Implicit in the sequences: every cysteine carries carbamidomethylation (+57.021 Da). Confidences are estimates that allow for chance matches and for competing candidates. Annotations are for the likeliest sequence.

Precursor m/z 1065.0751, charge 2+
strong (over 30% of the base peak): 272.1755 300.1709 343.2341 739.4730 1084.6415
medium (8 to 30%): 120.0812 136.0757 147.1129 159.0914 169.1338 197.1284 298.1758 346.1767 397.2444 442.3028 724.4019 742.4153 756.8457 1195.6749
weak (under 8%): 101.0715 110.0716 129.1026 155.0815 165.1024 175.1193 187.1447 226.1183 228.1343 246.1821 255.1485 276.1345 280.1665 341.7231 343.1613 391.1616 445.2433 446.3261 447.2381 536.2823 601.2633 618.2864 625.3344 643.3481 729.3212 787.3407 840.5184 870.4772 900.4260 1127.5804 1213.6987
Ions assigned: y1 +K (147.11); y2 +V (246.18); y3 +P (343.23); y4 +V (442.30); y7 +PSL (739.47); y8 +T (840.52); y10 +PF (1084.64); b2 +WI (300.17); b3 +F (447.24); y1-H2O (129.10); y11-NH3 (1195.67); b6-NH3 (787.34); b7-NH3 (900.43); a2 (272.18); int. VP-CO (169.13); int. VP (197.13); int. QP (226.12); int. NL (228.13); int. FQ (276.13); int. PSL-H2O (280.17); int. PSL (298.18); int. DNL (343.16); int. PFT (346.18); int. FQD (391.16); int. PSLV (397.24); int. PFTPSL (643.35); Q immonium (101.07); F immonium (120.08); W immonium (159.09)
Call: WIFQDNLQPFTPSLVPVK
Conf.: 99%
Formula: C103H153N23O26; Theoretical neutral mass: 2128.1357 Da; Error: -0.0 ppm; Intensity explained: 77%; Protein's organism: Homo sapiens; Neutral mass: 2128.136 Da; Order not shown by the fragments: W1-I2, Q4-Q8, P9-F10, P12-L14

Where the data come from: The digesting enzyme was trypsin. Acquired with HCD fragmentation.